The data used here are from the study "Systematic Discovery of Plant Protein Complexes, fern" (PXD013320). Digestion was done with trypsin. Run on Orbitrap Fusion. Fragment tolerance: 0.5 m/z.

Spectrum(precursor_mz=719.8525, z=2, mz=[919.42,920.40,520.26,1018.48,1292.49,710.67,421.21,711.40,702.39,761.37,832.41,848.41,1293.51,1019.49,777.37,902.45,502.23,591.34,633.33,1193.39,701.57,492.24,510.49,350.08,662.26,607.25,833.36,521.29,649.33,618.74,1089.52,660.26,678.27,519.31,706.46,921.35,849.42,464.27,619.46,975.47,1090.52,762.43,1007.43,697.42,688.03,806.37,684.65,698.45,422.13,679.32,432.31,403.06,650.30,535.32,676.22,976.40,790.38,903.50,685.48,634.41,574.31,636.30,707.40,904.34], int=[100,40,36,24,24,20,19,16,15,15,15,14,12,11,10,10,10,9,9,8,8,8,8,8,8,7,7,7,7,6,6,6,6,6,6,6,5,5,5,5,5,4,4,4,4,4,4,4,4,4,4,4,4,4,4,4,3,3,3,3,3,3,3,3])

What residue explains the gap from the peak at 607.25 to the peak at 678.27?
The distance between the peaks is 71.02, which fits the residue mass of alanine (A), 71.04.

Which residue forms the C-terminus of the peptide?
Residue: lysine (K).

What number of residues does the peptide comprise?
It has 13 residues.

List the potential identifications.
SDFAVSAQNSWVK (99%)

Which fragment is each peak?
- 350.08: b3
- 403.06: b4-H2O
- 421.21: b4
- 422.13: b4+i
- 432.31: y3
- 492.24: a5
- 502.23: b5-H2O or y4-NH3
- 519.31: y4
- 520.26: b5
- 521.29: b5+i
- 607.25: b6
- 633.33: y5
- 634.41: y5+i
- 660.26: b7-H2O
- 678.27: b7
- 710.67: p-H2O^2
- 761.37: y6
- 762.43: y6+i
- 806.37: b8
- 832.41: y7
- 833.36: y7+i
- 902.45: y8-NH3 or b9-H2O
- 919.42: y8
- 1007.43: b10
- 1018.48: y9
- 1019.49: y9+i
- 1089.52: y10
- 1090.52: y10+i
- 1193.39: b11
- 1292.49: b12
- 1293.51: b12+i

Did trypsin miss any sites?
Missed cleavages: none.

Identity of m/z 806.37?
Peak m/z 806.37 -> b8: the first 8 residues (SDFAVSAQ), charge 1+.

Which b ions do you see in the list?
b3, b4, b5, b6, b7, b8, b10, b11 and b12.

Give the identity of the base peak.
Peak at m/z 919.42, assigned y8: the last 8 residues (SAQNSWVK), charge 1+.